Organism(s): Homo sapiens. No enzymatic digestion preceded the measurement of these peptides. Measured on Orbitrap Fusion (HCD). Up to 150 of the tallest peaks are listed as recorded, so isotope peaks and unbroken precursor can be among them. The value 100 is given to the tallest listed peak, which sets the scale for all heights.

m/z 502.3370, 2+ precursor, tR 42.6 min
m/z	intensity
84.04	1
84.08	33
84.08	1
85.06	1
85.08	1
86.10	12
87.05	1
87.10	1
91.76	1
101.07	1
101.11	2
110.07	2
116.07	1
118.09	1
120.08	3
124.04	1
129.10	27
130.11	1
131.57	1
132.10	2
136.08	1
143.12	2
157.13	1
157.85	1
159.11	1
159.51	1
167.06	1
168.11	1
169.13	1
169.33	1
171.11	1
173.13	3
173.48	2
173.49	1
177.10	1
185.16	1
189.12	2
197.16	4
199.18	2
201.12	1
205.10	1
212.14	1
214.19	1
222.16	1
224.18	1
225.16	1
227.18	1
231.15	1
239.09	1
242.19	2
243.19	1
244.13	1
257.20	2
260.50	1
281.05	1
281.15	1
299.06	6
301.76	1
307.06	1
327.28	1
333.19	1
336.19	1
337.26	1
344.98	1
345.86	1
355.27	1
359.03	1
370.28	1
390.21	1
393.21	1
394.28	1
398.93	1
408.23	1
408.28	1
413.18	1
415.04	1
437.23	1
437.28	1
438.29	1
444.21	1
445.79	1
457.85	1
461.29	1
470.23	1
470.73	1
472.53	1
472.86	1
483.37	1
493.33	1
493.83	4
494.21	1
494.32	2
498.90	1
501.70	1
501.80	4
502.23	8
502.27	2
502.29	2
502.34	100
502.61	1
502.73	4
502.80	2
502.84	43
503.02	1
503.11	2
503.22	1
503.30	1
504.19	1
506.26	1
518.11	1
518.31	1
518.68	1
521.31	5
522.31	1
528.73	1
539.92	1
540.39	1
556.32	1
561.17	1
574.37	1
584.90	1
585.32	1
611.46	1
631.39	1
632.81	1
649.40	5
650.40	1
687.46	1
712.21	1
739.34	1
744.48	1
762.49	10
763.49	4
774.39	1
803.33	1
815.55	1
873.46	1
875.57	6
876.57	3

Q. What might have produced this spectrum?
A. KLIKKGFGL
Reliability: 0.99

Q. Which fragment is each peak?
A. imm. K-NH3 = 84.08; imm. K-NH3+i = 85.08; imm. L/I = 86.10; imm. L/I+i = 87.10; a1 = 101.11; imm. F = 120.08; y1 = 132.10; y2-H2O = 171.11; y2 = 189.12; a2 = 214.19; b2-H2O = 224.18; b2-NH3 = 225.16; b2 = 242.19; b2+i = 243.19; a3 = 327.28; int(KGF) = 333.19; y3 = 336.19; b3-H2O = 337.26; b3 = 355.27; int(IKK) = 370.28; int(KGFG) = 390.21; y4 = 393.21; b7^2 = 408.28; y8^2 = 438.29; int(KKGF) = 461.29; b4 = 483.37; precursor-H2O^2 = 493.33; precursor-NH3^2 = 493.83; precursor-NH3^2+i = 494.32; precursor^2 = 502.34; y5 = 521.31; y5+i = 522.31; b5 = 611.46; y6 = 649.40; y6+i = 650.40; y7 = 762.49; y7+i = 763.49; b7 = 815.55; y8 = 875.57; y8+i = 876.57

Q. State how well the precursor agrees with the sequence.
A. The error is +0.5 ppm, given a calculated m/z of 502.3368.